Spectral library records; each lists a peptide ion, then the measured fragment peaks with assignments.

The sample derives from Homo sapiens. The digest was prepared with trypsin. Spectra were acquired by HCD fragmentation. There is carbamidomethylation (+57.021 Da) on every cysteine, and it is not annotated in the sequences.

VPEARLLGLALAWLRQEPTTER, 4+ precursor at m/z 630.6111
157.134|5.8 [int. LA-CO], 159.092|6.8 [immonium W], 169.134|5.5 [a2], 173.129|3.5, 175.120|12.7 [y1],
185.129|3.9 [int. LA], 197.129|4.4 [b2], 199.108|5.0 [int. PT], 201.124|3.5, 227.103|4.5 [int. PE],
302.159|2.2 [y5++], 326.712|5.5, 340.709|3.9, 369.220|5.4, 411.765|10.9,
425.762|8.9, 447.284|5.4, 454.242|2.7 [int. PEAR], 461.281|16.9, 508.759|3.0 [y8++],
517.823|4.2, 565.303|12.8 [y9++], 567.328|2.8 [int. PEARL], 601.590|3.2, 603.312|21.5 [y5],
605.843|24.1 [y21++++], 606.094|30.5 [y21++++ isotope], 649.832|2.5 [y10-NH3++], 658.343|37.6 [y10++], 680.412|3.5 [int. PEARLL],
685.358|2.6, 693.862|66.1 [y11++], 713.373|2.5, 732.089|35.3 [y19+++], 737.433|16.5,
750.404|39.9 [y12++], 769.099|3.9, 774.342|3.7, 775.104|55.2 [y20+++], 784.415|3.9,
785.923|32.6 [y13++], 801.454|2.6, 801.783|6.1, 807.455|100.0 [y21+++], 822.527|3.1,
836.503|4.9 [b8], 842.470|2.9 [y14++], 842.966|3.4 [y14++ isotope], 850.518|13.3, 860.414|4.7 [y7],
870.975|14.3 [y15++], 875.340|4.0, 909.524|5.7, 921.555|21.0, 927.517|3.5 [y16++],
946.373|3.5, 949.582|3.4 [b9], 984.055|2.9 [y17++], 999.485|2.8 [y8-NH3], 1020.621|5.8 [b10],
1034.638|2.5, 1105.677|3.7, 1112.568|2.6 [y9-NH3], 1123.620|2.5
Estimated probability: 99%